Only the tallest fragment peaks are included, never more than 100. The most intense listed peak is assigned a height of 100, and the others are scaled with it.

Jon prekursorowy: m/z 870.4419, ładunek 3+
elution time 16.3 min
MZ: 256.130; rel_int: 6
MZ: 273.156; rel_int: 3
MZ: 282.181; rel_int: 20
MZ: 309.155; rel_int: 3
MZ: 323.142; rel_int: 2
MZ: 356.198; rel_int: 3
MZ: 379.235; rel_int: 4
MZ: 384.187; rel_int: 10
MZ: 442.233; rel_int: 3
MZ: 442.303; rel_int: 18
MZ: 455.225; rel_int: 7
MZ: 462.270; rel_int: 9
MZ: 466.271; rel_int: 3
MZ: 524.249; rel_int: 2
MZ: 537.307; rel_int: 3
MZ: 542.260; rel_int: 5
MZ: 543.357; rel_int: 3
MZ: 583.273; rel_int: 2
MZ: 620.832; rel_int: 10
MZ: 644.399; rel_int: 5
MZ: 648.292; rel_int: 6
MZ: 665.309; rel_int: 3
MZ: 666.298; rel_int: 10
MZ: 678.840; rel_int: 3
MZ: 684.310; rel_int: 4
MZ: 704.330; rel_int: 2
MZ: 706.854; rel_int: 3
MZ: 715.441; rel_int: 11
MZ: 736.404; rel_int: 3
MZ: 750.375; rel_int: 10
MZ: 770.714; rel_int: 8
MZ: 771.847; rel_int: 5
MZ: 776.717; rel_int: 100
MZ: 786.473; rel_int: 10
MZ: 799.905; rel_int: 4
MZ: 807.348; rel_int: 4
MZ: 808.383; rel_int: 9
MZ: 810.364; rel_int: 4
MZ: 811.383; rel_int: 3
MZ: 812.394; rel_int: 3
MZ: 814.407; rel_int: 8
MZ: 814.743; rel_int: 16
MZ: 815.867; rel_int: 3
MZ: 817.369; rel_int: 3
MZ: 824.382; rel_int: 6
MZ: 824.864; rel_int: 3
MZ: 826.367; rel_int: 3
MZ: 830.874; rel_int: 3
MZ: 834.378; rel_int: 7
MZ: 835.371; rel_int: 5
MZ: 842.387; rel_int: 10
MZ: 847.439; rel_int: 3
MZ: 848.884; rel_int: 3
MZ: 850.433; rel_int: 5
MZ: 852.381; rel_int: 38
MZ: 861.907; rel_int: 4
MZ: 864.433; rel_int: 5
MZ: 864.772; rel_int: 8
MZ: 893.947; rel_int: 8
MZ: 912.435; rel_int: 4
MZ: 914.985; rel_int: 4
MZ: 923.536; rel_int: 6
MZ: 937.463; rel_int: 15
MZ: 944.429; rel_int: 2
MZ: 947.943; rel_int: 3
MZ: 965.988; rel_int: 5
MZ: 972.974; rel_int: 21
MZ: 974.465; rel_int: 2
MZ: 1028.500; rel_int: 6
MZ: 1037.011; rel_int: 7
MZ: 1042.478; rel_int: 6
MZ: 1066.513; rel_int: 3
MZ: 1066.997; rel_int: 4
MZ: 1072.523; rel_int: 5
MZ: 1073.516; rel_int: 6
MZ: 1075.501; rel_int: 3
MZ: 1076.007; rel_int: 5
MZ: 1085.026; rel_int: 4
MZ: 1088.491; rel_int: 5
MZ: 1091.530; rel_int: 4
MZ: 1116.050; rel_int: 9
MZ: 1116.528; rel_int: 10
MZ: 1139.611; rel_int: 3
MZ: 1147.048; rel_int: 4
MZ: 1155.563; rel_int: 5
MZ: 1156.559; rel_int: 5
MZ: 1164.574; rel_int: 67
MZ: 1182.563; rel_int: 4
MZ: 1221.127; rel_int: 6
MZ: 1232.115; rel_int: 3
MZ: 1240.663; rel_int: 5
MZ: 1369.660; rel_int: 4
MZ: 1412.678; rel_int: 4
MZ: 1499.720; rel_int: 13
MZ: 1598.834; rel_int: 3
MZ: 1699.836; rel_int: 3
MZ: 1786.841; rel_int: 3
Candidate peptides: {"APIPSAQASSTVSGDTSEHAATTPVVK": 0.99}
Formula: C110H181N31O42
Calculated mass: 2608.2980 Da
Mass error: +2.2 ppm
Share of listed intensity explained: 68%
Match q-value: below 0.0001
Protein's organism: Myxococcus xanthus
Measured neutral mass: 2608.304 Da
Order not shown by the fragments: A1-P2, G14-D15, S17-E18, P24-V25
Annotated peaks:
256.130: internal-PSA
282.181: b3
379.235: b4
384.187: internal-PSAQ
442.303: y4
455.225: internal-PSAQA
462.270: y9^2
466.271: b5
537.307: b6
542.260: internal-PSAQAS
543.357: y5
620.832: y12^2
644.399: y6
706.854: y14^2
715.441: y7
736.404: b8
750.375: y15^2
776.717: y24^3
786.473: y8
799.905: y16^2
814.407: y25^3
814.743: y25^3+i
850.433: y17^2
864.433: p-18^3
864.772: p-17^3
893.947: y18^2
912.435: b19^2
923.536: y9
937.463: y19^2
947.943: b20^2
972.974: y20^2
974.465: b21-18^2
1028.500: y21-17^2
1037.011: y21^2
1072.523: y22^2
1075.501: b23-18^2
1076.007: b23-17^2
1116.050: y23^2
1139.611: y11
1155.563: y24-18^2
1164.574: y24^2
1182.563: b25^2
1221.127: y25^2
1232.115: b26^2
1240.663: y12
1369.660: b15
1412.678: y14
1499.720: y15
1598.834: y16
1699.836: y17

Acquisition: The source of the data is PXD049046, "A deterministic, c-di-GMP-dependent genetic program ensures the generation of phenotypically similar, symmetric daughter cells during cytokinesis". Sample: Myxococcus xanthus. Sample conditions: material: cells; treatment: biotin 100 µM and cephalexin 35 µg/ml; time: 4 h; medium: 1% CTT liquid medium; extract: streptavidin enrichment of biotinylated proteins, on-bead tryptic digest. Proteins were subjected to digestion with trypsin. Instrument: Orbitrap Exploris 480 (fragmentation by HCD).